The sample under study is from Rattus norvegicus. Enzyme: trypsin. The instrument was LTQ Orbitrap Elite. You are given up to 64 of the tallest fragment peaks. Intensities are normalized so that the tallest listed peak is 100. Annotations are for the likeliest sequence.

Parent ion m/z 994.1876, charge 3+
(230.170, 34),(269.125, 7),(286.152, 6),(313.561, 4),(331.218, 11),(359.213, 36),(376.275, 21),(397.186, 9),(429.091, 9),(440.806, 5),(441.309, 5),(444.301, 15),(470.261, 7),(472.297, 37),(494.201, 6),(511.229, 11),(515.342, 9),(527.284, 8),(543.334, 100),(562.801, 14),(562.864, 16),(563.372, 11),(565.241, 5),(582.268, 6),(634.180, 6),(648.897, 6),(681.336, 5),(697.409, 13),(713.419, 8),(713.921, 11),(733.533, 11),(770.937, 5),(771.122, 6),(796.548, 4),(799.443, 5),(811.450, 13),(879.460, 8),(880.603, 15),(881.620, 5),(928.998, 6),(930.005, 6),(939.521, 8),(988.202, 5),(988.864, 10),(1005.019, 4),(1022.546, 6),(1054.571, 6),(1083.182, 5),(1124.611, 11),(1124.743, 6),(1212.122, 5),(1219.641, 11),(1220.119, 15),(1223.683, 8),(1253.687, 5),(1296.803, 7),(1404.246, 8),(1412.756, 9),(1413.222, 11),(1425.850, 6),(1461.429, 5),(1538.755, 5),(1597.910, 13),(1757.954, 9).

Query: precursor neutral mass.
The value is 2979.541 Da, the product of (m/z − 1.00728) and 3.

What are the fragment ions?
- 230.170: intact tag
- 269.125: internal PGN
- 331.218: a1
- 359.213: b1
- 376.275: y1
- 397.186: internal PGNQ
- 440.806: y3^2
- 441.309: y3^2 13C
- 444.301: a2
- 472.297: b2
- 511.229: internal PGNQN
- 515.342: a3
- 543.334: b3
- 562.864: y5^2
- 582.268: internal PGNQNA
- 648.897: y7^2
- 697.409: b5
- 713.419: y8^2
- 713.921: y8^2 13C
- 733.533: y2
- 770.937: y9^2
- 799.443: y10^2
- 811.450: b6
- 879.460: y11^2
- 880.603: y3
- 928.998: y12^2
- 939.521: b7
- 988.202: p-H2O^3
- 1124.611: b9
- 1124.743: y5

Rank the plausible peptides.
[TMT6plex]-EIAPGNQNAVC[Carbamidomethyl]GDEGDMIFK[TMT6plex]K[TMT6plex] 0.99

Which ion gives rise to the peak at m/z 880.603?
m/z 880.603 is identified as y3, representing the last 3 residues (FKK), charge 1+.

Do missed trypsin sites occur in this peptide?
Missed after K20; count 1.

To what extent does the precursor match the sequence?
The mass error is +0.2 ppm, as the calculated m/z is 994.1874.